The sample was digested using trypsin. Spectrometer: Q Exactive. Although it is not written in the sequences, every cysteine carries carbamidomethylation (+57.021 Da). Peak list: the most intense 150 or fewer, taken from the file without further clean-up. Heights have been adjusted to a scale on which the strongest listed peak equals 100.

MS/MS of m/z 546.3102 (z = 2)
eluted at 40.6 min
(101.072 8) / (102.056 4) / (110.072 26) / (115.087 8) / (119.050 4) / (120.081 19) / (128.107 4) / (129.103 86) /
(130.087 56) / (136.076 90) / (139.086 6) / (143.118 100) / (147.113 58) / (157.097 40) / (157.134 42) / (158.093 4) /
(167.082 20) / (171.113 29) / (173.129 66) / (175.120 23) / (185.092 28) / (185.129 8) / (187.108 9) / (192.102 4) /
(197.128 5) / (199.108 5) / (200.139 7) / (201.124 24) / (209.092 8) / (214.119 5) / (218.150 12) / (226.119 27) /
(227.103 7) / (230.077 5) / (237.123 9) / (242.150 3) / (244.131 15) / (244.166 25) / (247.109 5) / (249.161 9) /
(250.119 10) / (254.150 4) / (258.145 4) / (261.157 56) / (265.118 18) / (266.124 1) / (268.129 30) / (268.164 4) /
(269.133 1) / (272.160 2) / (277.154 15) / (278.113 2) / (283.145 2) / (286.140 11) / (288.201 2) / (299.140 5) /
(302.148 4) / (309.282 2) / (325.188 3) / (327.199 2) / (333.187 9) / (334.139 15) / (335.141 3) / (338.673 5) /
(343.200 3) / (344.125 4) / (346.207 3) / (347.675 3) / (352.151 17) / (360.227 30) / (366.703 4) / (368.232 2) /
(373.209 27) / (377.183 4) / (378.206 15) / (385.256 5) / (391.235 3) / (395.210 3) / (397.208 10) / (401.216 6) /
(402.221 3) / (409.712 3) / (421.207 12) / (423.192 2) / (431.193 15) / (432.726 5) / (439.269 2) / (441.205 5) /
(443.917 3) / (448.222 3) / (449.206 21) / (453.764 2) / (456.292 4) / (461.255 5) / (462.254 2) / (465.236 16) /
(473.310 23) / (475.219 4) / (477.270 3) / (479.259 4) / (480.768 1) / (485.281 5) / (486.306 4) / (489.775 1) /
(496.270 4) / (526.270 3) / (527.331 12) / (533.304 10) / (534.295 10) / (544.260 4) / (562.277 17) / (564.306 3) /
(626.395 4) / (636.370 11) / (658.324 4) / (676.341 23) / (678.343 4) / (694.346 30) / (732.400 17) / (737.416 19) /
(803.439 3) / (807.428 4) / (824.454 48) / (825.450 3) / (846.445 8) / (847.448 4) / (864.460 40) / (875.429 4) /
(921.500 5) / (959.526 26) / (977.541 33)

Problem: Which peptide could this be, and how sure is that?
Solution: GLPSTYLVNK
ID confidence: very high

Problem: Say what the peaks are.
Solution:
147.113: y1
261.157: y2
360.227: y3
473.310: y4
636.370: y5
737.416: y6
824.454: y7
921.500: y8
461.255: y8++
171.113: b2
268.164: b3
732.400: b7
129.103: y1-H2O
130.087: y1-NH3
244.131: y2-NH3
343.200: y3-NH3
807.428: y7-NH3
143.118: a2
268.129: internal PST-H2O
286.140: internal PST
334.139: internal STY-H2O
352.151: internal STY
378.206: internal TYL
449.206: internal PSTY
465.236: internal STYL
477.270: internal TYLV
136.076: immonium Y
269.133: internal PST-H2O M+1
335.141: internal STY-H2O M+1
825.450: y7 M+1

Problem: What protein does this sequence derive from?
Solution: Thioredoxin domain-containing protein (HMPREF9195_01662, A0AA87NQ64, Treponema medium), residues 173 to 182.